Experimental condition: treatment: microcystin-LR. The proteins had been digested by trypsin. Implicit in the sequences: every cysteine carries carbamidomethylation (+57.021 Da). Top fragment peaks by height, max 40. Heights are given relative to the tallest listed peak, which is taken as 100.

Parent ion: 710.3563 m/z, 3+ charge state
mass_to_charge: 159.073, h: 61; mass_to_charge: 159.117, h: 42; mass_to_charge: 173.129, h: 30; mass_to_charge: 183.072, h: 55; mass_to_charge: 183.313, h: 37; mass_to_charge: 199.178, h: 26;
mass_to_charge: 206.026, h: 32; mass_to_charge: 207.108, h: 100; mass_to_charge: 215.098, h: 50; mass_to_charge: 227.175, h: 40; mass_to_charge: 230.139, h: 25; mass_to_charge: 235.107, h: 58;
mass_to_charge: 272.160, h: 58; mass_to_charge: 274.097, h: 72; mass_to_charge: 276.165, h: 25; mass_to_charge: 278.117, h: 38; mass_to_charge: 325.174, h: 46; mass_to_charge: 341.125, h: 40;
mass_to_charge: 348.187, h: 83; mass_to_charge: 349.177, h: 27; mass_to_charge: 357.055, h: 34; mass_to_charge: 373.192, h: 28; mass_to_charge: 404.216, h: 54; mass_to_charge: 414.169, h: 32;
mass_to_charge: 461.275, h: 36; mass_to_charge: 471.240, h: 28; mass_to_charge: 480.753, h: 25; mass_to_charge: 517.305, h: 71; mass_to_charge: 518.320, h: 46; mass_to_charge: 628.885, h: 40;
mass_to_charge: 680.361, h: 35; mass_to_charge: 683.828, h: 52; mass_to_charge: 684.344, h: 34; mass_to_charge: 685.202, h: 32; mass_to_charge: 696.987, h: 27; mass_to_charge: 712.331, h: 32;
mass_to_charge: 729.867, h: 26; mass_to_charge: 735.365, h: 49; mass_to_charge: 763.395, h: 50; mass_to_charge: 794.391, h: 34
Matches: {"AYLISNTPVDGGFNYIQTR": "very strong, 99%"}
Mods: none
Elemental formula: C96H145N25O30
Matched intensity: 37%
Cleavages seen: 10 of 18
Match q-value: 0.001
Marked peaks:
276.165 → y_2 +TR
404.216 → y_3 +Q
517.305 → y_4 +I
680.361 → y_5 +Y
794.391 → y_6 +N
471.240 → y_7++ +F
683.828 → y_12++
235.107 → b_2 +AY
348.187 → b_3 +L
461.275 → b_4 +I
763.395 → b_7 +SNT
207.108 → a_2